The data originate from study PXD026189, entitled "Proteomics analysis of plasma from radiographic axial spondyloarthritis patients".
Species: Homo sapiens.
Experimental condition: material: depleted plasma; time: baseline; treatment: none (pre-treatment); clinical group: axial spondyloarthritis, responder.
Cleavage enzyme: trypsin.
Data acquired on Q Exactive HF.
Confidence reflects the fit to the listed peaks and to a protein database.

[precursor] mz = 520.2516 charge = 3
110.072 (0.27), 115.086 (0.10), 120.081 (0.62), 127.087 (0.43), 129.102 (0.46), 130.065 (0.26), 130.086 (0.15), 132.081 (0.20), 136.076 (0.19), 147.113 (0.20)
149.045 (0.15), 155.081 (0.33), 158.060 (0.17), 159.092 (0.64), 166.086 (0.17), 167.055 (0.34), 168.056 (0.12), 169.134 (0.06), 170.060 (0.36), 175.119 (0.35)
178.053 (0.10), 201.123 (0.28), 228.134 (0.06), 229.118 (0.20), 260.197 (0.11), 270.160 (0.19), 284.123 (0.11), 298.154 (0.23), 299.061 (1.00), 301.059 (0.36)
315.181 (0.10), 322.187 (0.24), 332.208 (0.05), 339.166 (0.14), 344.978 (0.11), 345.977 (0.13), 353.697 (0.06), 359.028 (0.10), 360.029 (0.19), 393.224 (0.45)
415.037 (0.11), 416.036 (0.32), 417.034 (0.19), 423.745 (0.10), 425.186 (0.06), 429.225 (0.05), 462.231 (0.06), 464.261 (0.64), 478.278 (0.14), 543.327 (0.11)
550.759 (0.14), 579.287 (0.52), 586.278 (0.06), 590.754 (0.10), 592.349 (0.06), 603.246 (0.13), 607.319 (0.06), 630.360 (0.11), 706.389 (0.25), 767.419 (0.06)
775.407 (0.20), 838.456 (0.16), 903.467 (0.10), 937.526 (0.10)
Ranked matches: {"WKNFPSPVDAAFR, carrying an aluminium ion in place of three protons (+23.958 Da) at an undetermined site": "probable"}
Source protein: Hemopexin (HPX, P02790)
Neutral mass: 1557.733 Da
Assigned peaks: 175.119: y1, 322.187: y2, 393.224: y3, 464.261: y4, 603.246: y5, 315.181: b2, 429.225: b3, 298.154: b2-NH3, 120.081: imm. F, 159.092: imm. W